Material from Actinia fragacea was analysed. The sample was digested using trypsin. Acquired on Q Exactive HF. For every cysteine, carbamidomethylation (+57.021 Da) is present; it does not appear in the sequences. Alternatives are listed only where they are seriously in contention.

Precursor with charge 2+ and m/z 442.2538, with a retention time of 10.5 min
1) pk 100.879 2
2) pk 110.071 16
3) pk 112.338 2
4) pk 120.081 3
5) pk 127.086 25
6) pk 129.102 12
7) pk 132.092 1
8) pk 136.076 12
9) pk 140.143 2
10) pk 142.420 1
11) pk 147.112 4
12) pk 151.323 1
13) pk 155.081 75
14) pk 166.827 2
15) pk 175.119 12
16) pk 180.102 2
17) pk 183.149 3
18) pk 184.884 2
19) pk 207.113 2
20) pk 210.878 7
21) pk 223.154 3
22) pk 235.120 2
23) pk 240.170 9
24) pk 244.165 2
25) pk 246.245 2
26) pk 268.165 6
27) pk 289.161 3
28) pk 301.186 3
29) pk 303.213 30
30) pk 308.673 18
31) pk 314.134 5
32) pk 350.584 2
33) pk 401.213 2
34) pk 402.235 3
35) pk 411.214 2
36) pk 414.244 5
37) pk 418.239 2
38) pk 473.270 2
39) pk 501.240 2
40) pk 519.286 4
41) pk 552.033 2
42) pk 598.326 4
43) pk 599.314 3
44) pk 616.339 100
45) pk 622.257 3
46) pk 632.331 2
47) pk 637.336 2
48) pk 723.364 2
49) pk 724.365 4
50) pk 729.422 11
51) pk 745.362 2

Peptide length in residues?
Residues: 8.

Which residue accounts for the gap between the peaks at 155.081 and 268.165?
The two peaks differ by 113.084; this matches leucine or isoleucine (L/I), residue mass 113.084.

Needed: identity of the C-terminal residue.
Arginine (R).

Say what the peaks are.
a2	127.086
b2	155.081
y1	175.119
a3	240.170
b3	268.165
y2	303.213
y5²⁺	308.673
int. PTD	314.134
y3-NH3	401.213
y3	418.239
y4	519.286
y5-H2O	598.326
y5-NH3	599.314
y5	616.339
y6	729.422

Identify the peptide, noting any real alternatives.
GPIPTDKR (prob. 99%)